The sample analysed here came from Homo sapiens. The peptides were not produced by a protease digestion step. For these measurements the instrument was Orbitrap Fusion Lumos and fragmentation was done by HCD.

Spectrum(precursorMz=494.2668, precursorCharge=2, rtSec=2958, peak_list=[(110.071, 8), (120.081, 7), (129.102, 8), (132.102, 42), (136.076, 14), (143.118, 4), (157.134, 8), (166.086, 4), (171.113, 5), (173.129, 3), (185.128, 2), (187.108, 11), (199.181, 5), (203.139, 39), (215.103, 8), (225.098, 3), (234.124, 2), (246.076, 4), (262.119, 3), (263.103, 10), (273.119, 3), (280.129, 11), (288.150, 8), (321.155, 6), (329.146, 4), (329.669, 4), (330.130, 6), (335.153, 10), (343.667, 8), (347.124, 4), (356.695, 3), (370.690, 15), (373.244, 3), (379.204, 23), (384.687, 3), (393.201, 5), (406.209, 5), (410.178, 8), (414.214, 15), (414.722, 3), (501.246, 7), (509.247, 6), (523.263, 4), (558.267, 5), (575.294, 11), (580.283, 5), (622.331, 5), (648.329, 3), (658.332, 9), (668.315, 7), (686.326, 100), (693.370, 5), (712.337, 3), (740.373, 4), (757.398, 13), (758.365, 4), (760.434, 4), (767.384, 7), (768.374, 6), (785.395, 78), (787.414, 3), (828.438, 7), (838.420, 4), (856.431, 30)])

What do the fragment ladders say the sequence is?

Precursor at m/z 494.2668 and 2+, hence neutral mass 986.519 Da.

Reading from the N-terminal end, the b series starts at a proton (1.007):
b ion 414.214: +413.207 = a gap, not read here
b ion 501.246: +87.032 = S
b ion 558.267: +57.021 = G
b ion 686.326: +128.059 = Q
b ion 785.395: +99.069 = V
b ion 856.431: +71.036 = A
From the last b ion up to MH+ less water: 113.08 = L/I

Putting the steps together: <413.207>SGQVAL. This is not a full sequence. L = Leu or Ile.

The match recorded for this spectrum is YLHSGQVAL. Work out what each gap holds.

- YLH: calculated 413.206, observed 413.207
Peptide mass: 986.519 Da (calculated).

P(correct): 99%
Identified fragments:
m/z 110.071: H immonium
m/z 132.102: y1
m/z 136.076: Y immonium
m/z 143.118: internal VA-CO
m/z 171.113: internal VA
m/z 185.128: y2-H2O
m/z 203.139: y2
m/z 225.098: internal HS
m/z 273.119: internal SGQ
m/z 335.153: b6-NH3++
m/z 343.667: b6++
m/z 384.687: b7-NH3++
m/z 393.201: b7++
m/z 410.178: internal HSGQ
m/z 414.214: b3
m/z 501.246: b4
m/z 558.267: b5
m/z 658.332: a6
m/z 668.315: b6-H2O
m/z 686.326: b6
m/z 693.370: y7-H2O
m/z 757.398: a7
m/z 767.384: b7-H2O
m/z 768.374: b7-NH3
m/z 785.395: b7
m/z 828.438: a8
m/z 838.420: b8-H2O
m/z 856.431: b8